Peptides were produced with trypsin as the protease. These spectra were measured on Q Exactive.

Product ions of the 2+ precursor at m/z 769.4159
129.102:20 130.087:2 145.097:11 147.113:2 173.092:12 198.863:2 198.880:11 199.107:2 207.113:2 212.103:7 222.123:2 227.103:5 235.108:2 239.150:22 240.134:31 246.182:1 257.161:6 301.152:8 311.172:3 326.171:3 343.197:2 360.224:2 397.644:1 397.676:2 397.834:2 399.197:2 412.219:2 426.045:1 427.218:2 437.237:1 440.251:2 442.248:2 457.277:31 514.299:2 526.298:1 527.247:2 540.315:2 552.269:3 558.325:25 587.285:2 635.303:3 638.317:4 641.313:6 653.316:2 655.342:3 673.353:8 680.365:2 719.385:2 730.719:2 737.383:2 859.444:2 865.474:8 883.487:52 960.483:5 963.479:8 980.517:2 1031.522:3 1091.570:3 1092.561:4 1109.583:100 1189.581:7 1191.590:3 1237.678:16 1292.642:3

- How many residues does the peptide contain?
  14 residues in total.

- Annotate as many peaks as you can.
  147.11 y1 +K, 246.18 y2 +V, 360.22 y3 +N, 457.28 y4 +P, 558.33 y5 +T, 673.35 y6 +D, 883.49 y8 +PI, 442.25 y8++, 1109.58 y10 +PE, 1237.68 y11 +K, 173.09 b2 +TA, 301.15 b3 +Q, 526.30 b5 +KP, 655.34 b6 +E, 865.47 b8 +PI, 1292.64 b12, 129.10 y1-H2O, 130.09 y1-NH3, 343.20 y3-NH3, 440.25 y4-NH3, 540.32 y5-H2O, 1091.57 y10-H2O, 1092.56 y10-NH3, 412.22 b4-NH3, 638.32 b6-NH3, 963.48 b9-NH3, 145.10 a2, 199.11 int TP, 212.10 int PN, 227.10 int PE, 257.16 int QK, 311.17 int PNV, 326.17 int PID, 427.22 int PIDT, 437.24 int PEPI, 552.27 int PEPID, 653.32 int PEPIDT

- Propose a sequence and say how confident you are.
  TAQKPEPIDTPNVK - 99%

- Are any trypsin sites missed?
  Missed sites: 0.

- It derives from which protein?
  Proline--tRNA ligase (proS, A0A0B7H3D2, Treponema phagedenis), residues 249 to 262.

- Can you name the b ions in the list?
  b2, b3, b5, b6, b8 and b12.